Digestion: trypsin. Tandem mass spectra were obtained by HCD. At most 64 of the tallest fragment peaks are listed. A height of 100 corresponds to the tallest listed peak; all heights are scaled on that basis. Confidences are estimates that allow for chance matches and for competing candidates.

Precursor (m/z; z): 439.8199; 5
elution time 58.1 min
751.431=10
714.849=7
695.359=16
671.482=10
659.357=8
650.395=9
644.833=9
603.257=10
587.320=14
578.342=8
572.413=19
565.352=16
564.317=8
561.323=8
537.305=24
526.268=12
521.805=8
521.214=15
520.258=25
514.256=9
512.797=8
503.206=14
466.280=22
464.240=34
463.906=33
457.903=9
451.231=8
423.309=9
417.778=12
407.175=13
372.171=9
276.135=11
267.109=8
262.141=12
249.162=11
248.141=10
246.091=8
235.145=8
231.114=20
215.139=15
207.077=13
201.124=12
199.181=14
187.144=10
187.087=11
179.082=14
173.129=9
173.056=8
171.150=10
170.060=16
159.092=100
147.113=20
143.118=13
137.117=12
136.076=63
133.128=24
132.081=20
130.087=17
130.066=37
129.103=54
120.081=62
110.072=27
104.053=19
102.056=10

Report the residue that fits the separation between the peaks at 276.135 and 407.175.
The gap equals 131.040 and corresponds to methionine (M), which has a residue mass of 131.040.

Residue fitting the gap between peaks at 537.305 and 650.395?
With a residue mass of 113.084, leucine or isoleucine (L/I) matches the gap of 113.090.

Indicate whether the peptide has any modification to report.
Negative.

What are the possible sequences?
1) QFMNVWTDHEKEIFKDK - 0.99

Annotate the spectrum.
m/z 102.06: Imm-E
m/z 104.05: Imm-M
m/z 110.07: Imm-H
m/z 120.08: Imm-F
m/z 129.10: y1-18
m/z 130.09: y1-17
m/z 147.11: y1
m/z 159.09: Imm-W
m/z 248.14: a2
m/z 262.14: y2
m/z 276.14: b2
m/z 407.18: b3
m/z 463.91: y11(3+)
m/z 464.24: y11(3+) M+1
m/z 503.21: b4-18
m/z 521.21: b4
m/z 537.31: y4
m/z 587.32: y9(2+)
m/z 603.26: b5-17
m/z 644.83: y10(2+)
m/z 650.40: y5
m/z 695.36: y11(2+)

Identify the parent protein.
Nuclear receptor corepressor 1 (NCOR1, O75376), residues 435 to 451.

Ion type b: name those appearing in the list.
b2, b3 and b4.

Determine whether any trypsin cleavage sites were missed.
2: after K11 and K15.